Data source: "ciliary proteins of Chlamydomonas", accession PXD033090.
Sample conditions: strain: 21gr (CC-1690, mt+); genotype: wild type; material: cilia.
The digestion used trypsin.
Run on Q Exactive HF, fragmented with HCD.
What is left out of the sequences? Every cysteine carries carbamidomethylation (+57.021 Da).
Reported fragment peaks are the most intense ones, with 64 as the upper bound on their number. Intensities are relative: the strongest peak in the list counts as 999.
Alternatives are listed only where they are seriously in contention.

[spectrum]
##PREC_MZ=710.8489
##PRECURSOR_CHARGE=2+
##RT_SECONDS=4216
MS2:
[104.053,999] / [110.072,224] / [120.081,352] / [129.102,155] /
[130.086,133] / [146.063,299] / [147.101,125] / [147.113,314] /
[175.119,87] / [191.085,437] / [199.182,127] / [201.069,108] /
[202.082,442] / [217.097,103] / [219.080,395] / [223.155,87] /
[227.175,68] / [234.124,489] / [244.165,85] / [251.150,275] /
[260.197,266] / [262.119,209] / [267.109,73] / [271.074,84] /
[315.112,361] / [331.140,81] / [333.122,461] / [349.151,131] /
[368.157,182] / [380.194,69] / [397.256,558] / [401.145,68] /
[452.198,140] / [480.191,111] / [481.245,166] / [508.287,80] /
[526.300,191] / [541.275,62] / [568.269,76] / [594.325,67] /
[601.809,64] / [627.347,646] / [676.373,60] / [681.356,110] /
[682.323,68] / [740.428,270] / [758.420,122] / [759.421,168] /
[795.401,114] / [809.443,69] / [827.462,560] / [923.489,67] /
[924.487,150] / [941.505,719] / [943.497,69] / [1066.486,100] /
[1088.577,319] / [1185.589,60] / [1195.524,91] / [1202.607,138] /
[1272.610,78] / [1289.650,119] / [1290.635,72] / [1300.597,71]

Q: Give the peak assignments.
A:
* 147.113 = y(1)
* 260.197 = y(2)
* 397.256 = y(3)
* 526.300 = y(4)
* 627.347 = y(5)
* 740.428 = y(6)
* 827.462 = y(7)
* 941.505 = y(8)
* 1088.577 = y(9)
* 1202.607 = y(10)
* 601.809 = y(10)++
* 1289.650 = y(11)
* 219.080 = b(2)
* 333.122 = b(3)
* 480.191 = b(4)
* 129.102 = y(1)-H2O
* 130.086 = y(1)-NH3
* 508.287 = y(4)-H2O
* 923.489 = y(8)-H2O
* 924.487 = y(8)-NH3
* 1185.589 = y(10)-NH3
* 201.069 = b(2)-H2O
* 315.112 = b(3)-H2O
* 191.085 = a(2)
* 452.198 = a(4)
* 202.082 = int SN
* 223.155 = int HL-CO
* 234.124 = int NF-CO
* 251.150 = int HL
* 262.119 = int NF
* 267.109 = int EH
* 331.140 = int SNF-H2O
* 349.151 = int SNF
* 368.157 = int TEH
* 380.194 = int EHL
* 104.053 = M immonium
* 110.072 = H immonium
* 120.081 = F immonium

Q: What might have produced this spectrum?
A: {"MSNFNSITEHLK": "99%"}

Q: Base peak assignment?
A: It is M immonium at m/z 104.053: the immonium ion of methionine.

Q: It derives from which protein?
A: Dynein gamma chain, flagellar outer arm (ODA2, Q39575), residues 243 to 254; it is shared, with other genes numbering 1.

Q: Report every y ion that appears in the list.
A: y1, y2, y3, y4, y5, y6, y7, y8, y9, y10 and y11.

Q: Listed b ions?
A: b2, b3 and b4.